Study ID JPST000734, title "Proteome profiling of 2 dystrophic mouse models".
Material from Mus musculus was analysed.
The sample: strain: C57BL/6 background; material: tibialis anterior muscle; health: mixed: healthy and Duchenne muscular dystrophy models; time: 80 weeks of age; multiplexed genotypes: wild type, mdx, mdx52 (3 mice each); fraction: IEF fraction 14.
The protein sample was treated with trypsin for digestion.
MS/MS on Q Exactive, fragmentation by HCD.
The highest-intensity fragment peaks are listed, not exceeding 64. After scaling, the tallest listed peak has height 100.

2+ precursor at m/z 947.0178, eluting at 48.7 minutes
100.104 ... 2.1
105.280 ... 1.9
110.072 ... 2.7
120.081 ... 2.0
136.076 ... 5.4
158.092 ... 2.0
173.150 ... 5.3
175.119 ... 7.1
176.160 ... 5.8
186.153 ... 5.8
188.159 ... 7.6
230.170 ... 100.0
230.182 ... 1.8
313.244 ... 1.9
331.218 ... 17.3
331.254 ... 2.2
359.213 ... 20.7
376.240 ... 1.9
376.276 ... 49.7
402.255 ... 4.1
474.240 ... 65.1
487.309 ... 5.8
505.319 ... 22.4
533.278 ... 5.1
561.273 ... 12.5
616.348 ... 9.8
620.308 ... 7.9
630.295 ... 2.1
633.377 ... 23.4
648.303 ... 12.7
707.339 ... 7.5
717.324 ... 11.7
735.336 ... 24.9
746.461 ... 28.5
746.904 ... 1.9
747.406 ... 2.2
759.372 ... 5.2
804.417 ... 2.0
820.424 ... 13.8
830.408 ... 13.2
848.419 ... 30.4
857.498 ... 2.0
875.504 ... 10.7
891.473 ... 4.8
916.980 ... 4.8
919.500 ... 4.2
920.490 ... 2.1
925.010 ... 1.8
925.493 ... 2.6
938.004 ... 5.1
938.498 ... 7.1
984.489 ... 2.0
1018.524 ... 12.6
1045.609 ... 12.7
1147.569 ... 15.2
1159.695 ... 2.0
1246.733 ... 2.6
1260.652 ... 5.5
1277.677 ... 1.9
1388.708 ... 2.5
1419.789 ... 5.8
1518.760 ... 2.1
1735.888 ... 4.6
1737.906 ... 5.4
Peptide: [TMT6plex]-EDSSSLVAELQEK[TMT6plex] (99%)
Formula: C75[13C]8H139N17[15N]2O30; Theoretical neutral mass: 1892.0144 Da; Error: +3.5 ppm; Bond coverage: 11 of 12; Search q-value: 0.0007; Residues the ladder does not order: V7-A8
Fragment matches: 230.17 -> cleaved tag, 331.22 -> a_1, 359.21 -> b_1, 376.28 -> y_1, 474.24 -> b_2, 487.31 -> y_2-18, 505.32 -> y_2, 533.28 -> a_3, 561.27 -> b_3, 616.35 -> y_3-17, 620.31 -> a_4, 630.30 -> b_4-18, 633.38 -> y_3, 648.30 -> b_4, 707.34 -> a_5, 717.32 -> b_5-18, 735.34 -> b_5, 746.46 -> y_4, 820.42 -> a_6, 830.41 -> b_6-18, 848.42 -> b_6, 857.50 -> y_5-18, 875.50 -> y_5, 938.00 -> precursor-18^2, 938.50 -> precursor-17^2, 1018.52 -> b_8, 1045.61 -> y_7, 1147.57 -> b_9, 1260.65 -> b_10, 1388.71 -> b_11, 1419.79 -> y_11